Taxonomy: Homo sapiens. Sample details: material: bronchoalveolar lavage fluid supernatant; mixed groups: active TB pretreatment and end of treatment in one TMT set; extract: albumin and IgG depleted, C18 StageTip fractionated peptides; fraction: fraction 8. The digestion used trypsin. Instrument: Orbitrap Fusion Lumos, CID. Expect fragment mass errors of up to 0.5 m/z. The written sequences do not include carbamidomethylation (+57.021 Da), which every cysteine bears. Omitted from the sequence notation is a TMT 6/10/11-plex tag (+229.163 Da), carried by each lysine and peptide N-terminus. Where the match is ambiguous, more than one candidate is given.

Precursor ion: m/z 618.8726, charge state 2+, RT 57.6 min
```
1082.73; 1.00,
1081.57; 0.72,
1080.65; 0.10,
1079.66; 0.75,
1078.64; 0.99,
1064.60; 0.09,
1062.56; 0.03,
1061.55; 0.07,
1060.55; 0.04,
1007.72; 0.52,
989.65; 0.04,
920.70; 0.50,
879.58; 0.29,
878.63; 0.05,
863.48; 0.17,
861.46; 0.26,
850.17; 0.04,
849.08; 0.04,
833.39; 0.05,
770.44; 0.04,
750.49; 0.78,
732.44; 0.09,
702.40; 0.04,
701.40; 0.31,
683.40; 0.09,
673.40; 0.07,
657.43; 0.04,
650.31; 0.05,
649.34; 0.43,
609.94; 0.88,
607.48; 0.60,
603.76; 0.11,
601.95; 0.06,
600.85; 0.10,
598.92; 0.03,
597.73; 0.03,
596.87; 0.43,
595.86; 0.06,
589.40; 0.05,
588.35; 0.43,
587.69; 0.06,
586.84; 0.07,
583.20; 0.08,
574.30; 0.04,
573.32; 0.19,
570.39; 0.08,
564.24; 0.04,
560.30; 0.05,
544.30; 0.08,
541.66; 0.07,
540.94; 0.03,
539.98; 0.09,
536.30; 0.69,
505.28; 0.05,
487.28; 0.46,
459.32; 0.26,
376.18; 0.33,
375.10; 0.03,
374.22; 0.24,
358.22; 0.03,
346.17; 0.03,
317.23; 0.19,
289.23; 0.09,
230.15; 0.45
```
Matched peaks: 376.18 (y(1)) | 536.30 (y(2)) | 649.34 (y(3)) | 750.49 (y(4)) | 863.48 (y(5)) | 920.70 (y(6)) | 317.23 (b(1)) | 374.22 (b(2)) | 487.28 (b(3)) | 588.35 (b(4)) | 701.40 (b(5)) | 861.46 (b(6)) | 358.22 (y(1)-H2O) | 732.44 (y(4)-H2O) | 570.39 (b(4)-H2O) | 683.40 (b(5)-H2O) | 289.23 (a(1)) | 346.17 (a(2)) | 459.32 (a(3)) | 673.40 (a(5)) | 609.94 (prec-H2O^2) | 375.10 (b(2) isotope) | 589.40 (b(4) isotope) | 650.31 (y(3) isotope) | 702.40 (b(5) isotope)
Proposed peptides:
1. SGLTLCK (firm, 99%)
Mass error: -0.6 ppm; Matched intensity: 46%; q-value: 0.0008; Species: Homo sapiens; Residues the ladder does not order: none